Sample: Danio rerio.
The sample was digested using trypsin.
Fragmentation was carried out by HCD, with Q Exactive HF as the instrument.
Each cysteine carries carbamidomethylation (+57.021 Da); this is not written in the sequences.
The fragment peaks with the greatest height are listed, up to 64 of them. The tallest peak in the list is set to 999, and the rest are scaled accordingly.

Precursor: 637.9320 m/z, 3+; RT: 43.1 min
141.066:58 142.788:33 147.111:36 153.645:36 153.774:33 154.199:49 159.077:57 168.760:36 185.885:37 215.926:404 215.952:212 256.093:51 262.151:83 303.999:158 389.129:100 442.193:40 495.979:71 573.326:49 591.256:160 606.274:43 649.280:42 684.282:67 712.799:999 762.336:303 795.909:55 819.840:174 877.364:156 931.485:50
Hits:
  GTDDVGADMQEMRDESR (very likely, 90%)
Modifications: none
Matched intensity: 61%
Protein match: Facilitated glucose transporter 1 (slc2a1a, Q285P3)
Location: 233-249
Measured neutral mass: 1910.774 Da
Residues whose order the peaks leave open: G1-T2, A7-D8, M9-E15, S16-R17
Interpreted peaks: 141.066 [b2-H2O]; 159.077 [b2]; 256.093 [b3-H2O]; 262.151 [y2]; 389.129 [b4]; 591.256 [y9 2+]; 684.282 [y11 2+]; 712.799 [y12 2+]; 762.336 [y13 2+]; 819.840 [y14 2+]; 877.364 [y15 2+]